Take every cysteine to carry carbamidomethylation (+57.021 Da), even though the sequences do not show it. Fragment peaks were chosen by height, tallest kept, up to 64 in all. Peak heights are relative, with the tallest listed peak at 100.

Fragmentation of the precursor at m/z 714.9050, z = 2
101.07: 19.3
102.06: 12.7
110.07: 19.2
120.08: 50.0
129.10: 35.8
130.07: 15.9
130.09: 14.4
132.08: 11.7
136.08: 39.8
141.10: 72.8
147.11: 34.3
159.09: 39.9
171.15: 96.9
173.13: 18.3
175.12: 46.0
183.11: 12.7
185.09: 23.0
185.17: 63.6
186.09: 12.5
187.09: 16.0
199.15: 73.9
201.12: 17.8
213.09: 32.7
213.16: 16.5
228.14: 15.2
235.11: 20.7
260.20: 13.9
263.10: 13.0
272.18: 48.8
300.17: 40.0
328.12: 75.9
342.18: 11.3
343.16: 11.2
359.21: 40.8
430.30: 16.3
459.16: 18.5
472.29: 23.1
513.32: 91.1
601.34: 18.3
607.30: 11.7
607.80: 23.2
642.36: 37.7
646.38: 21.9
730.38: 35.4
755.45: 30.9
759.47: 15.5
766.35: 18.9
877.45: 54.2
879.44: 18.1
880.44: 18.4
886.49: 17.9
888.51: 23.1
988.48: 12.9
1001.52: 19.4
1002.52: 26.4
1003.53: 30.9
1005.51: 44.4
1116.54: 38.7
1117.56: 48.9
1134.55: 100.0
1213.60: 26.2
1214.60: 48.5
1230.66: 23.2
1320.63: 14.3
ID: VVLNDELSEGLIK
Confidence in the match: very strong
Formula: C63H109N15O22
Mass error: +5.8 ppm
Matched intensity: 21%
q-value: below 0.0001
Neutral mass: 1427.795 Da
Stretches of unproven order: L3-N4, S8-E9, G10-L11
Peak assignments: 102.06 imm. E | 129.10 y1-H2O | 130.09 y1-NH3 | 147.11 y1 | 171.15 a2 | 199.15 b2 | 260.20 y2 | 343.16 internal-LND | 430.30 y4 | 646.38 y6 | 759.47 y7 | 888.51 y8 | 1003.53 y9 | 1230.66 y11

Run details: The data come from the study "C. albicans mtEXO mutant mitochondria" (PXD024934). Sample source (organism): Candida albicans. The sample: material: isolated mitochondria; extract: FASP trypsin digest. Digestion was done with trypsin. Which instrument and fragmentation? LTQ Orbitrap Elite and HCD.